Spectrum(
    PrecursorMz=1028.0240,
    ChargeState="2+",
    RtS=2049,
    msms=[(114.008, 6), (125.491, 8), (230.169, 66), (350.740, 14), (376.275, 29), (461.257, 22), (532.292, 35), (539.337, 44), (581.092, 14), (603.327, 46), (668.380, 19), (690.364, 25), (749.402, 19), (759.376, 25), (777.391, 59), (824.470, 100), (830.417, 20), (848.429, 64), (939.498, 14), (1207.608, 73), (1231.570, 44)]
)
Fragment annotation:
376.28	y1
539.34	y2
668.38	y3
824.47	y5
939.50	y6
1207.61	y10
461.26	b3
532.29	b4
603.33	b5
690.36	b6
777.39	b7
848.43	b8
1231.57	b13
759.38	b7-H2O
830.42	b8-H2O
749.40	a7
230.17	whole tag
Plausible peptides:
* (+229.16)-SSGAASSAPGGGDGVEYK(+229.16) | 99%
Modifications: a TMT 6/10/11-plex tag on the N-terminus and a TMT 6/10/11-plex tag on K18 | Formula: C81[13C]8H141N21[15N]2O32 | Calculated monoisotopic mass: 2054.0322 Da | Matched intensity: 94% | Bond coverage: 11 of 17 | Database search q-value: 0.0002 | From protein: RNA-binding protein 15 (Rbm15, Q0VBL3) | Precursor neutral mass: 2054.033 Da | Order taken from the database: S1-G3, P9-G12, G14-V15

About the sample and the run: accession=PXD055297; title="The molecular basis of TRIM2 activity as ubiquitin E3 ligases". The study covers Homo sapiens and Mus musculus. Proteins were proteolysed with trypsin. The fragments were produced by HCD.